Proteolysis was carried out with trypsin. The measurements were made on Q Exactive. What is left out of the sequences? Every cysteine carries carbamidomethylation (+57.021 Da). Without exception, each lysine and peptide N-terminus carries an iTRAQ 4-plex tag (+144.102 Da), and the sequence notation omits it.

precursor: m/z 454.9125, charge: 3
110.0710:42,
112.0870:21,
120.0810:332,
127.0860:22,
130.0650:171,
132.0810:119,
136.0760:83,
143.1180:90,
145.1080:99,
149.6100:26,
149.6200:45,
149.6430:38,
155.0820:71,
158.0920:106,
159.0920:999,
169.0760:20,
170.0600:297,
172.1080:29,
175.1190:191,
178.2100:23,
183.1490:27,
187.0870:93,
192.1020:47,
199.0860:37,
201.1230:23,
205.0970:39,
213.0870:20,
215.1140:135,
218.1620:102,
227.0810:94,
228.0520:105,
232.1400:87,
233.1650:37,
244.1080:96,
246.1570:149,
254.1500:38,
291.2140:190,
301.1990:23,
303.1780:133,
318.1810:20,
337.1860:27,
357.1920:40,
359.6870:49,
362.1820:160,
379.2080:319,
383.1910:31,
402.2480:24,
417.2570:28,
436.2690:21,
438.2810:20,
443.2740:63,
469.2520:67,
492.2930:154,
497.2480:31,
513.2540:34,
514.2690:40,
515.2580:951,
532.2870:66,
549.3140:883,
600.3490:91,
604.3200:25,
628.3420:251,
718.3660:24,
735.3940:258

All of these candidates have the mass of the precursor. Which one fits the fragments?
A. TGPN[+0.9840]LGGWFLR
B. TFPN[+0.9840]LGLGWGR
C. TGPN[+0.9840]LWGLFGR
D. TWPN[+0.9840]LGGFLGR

Answer: C, TGPN[+0.9840]LWGLFGR.

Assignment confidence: 98%
Assignments:
| m/z | ion |
|---|---|
| 159.0920 | W immonium |
| 515.2580 | b4 |
| 549.3140 | y5 |
| 120.0810 | F immonium |
| 379.2080 | y3 |
| 735.3940 | y6 |
| 628.3420 | b5 |
| 175.1190 | y1 |
| 362.1820 | y3-NH3 |
| 492.2930 | y4 |
| 246.1570 | b1 |
| 215.1140 | y2-NH3 |
| 303.1780 | b2 |
| 158.0920 | y1-NH3 |
| 218.1620 | a1 |
| 145.1080 | cleaved tag |
| 244.1080 | WG internal |
| 600.3490 | a5 |
| 232.1400 | y2 |
| 155.0820 | GP internal |
| 532.2870 | y5-NH3 |
| 359.6870 | y6-NH3(2+) |
| 357.1920 | LWG internal |
| 205.0970 | FG internal |
| 383.1910 | GPN[+0.9840]L internal |
| 497.2480 | b4-H2O |
| 718.3660 | y6-NH3 |
| 127.0860 | GP-CO internal |
| 112.0870 | R-NH3 immonium |
| 318.1810 | GLF internal |
| 213.0870 | PN[+0.9840] internal |